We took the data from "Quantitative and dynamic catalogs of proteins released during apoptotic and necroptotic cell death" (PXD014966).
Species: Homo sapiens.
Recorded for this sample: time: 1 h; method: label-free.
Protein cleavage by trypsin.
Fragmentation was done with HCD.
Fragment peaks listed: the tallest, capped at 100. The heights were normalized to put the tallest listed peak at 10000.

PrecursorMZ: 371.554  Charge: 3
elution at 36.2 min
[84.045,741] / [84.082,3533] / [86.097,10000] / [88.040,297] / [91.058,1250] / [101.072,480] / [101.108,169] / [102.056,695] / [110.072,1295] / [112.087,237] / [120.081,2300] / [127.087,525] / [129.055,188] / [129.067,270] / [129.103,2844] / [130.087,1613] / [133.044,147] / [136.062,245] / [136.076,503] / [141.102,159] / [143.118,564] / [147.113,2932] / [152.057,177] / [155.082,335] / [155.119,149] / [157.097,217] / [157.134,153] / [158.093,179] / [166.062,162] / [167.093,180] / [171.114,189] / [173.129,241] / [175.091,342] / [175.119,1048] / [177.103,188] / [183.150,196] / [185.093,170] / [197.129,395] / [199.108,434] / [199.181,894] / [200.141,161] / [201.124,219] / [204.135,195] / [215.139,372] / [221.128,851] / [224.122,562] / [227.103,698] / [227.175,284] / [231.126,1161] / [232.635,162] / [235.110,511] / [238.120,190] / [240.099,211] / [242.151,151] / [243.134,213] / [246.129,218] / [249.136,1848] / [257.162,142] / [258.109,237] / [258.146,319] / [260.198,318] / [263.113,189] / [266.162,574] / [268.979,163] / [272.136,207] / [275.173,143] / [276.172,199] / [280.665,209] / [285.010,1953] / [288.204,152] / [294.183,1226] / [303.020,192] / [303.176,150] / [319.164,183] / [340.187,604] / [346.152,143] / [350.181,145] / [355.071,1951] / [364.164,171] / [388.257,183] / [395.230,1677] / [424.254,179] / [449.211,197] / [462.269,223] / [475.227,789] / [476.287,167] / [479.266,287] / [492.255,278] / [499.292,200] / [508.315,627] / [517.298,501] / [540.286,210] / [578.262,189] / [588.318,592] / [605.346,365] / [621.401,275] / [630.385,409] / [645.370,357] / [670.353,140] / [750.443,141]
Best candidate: KHPELITFK
ID confidence: 99%
Other candidates: -
PTMs: none
Elemental formula: C53H85N13O13
Theoretical neutral mass: 1111.6390 Da
Protein match: TBC1 domain family member 23 (TBC1D23, Q9NUY8)
Residues: 649-657
Neutral mass: 1111.640 Da
Order not shown by the fragments: K1-H2
Labelled peaks: [(84.045, "Imm-E-H2O"), (84.082, "Imm-K-NH3"), (86.097, "Imm-L/I"), (101.108, "a1"), (102.056, "Imm-E"), (110.072, "Imm-H"), (120.081, "Imm-F"), (129.103, "y1-H2O"), (130.087, "y1-NH3"), (147.113, "y1"), (197.129, "internal IT-H2O"), (199.108, "internal PE-CO"), (199.181, "internal LI-CO"), (215.139, "internal IT"), (227.103, "internal PE"), (227.175, "internal LI"), (238.120, "b4-NH3^2"), (243.134, "internal EL"), (249.136, "b2-NH3"), (266.162, "b2"), (276.172, "y2-H2O"), (294.183, "y2"), (303.176, "b5^2"), (340.187, "internal PEL"), (346.152, "internal HPE-H2O"), (364.164, "internal HPE"), (395.230, "y3"), (424.254, "y7^2"), (475.227, "b4-NH3"), (492.255, "b4"), (508.315, "y4"), (588.318, "b5-NH3"), (605.346, "b5"), (621.401, "y5"), (750.443, "y6")]